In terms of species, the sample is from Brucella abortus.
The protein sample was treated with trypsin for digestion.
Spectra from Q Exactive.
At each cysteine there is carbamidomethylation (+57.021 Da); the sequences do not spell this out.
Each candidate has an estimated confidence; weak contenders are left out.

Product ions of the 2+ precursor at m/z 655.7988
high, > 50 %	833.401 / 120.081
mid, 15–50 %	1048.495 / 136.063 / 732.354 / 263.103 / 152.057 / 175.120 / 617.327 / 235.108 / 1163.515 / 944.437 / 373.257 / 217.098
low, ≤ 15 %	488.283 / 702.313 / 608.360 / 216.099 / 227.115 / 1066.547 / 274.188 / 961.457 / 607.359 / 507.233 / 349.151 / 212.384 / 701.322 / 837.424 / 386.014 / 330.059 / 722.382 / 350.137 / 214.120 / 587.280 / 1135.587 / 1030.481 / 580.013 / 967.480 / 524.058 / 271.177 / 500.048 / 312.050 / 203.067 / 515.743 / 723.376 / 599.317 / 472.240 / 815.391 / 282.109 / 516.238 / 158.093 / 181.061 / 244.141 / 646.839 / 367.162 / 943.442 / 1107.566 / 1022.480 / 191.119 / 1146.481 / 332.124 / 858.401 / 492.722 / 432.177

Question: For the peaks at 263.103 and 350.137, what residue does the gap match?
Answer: A gap of 87.034 fits serine (S), residue mass 87.032.

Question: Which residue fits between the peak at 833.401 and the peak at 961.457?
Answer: The peaks are 128.056 apart, matching glutamine (Q) with residue mass 128.059.

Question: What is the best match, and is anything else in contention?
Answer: FDSQTDEDVVR - very strong, 99%

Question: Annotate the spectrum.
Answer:
y1 +R 175.120
y2 +V 274.188
y3 +V 373.257
y4 +D 488.283
y5 +E 617.327
y6 +D 732.354
y7 +T 833.401
y8 +Q 961.457
y9 +S 1048.495
y10 +D 1163.515
b2 +FD 263.103
b3 +S 350.137
y1-NH3 158.093
y5-H2O 599.317
y7-H2O 815.391
y8-H2O 943.442
y8-NH3 944.437
y9-H2O 1030.481
y9-H2O(2+) 515.743
y9-NH3(2+) 516.238
b3-H2O 332.124
a2 235.108
internal DS 203.067
internal SQ 216.099
imm F 120.081

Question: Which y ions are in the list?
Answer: y1, y2, y3, y4, y5, y6, y7, y8, y9 and y10.

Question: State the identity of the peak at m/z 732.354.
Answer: mz=732.354; ion=y6; description=the last 6 residues (DEDVVR), charge 1+

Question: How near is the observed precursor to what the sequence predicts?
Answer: The calculated m/z equals 655.7966; accordingly, the error equals +3.4 ppm.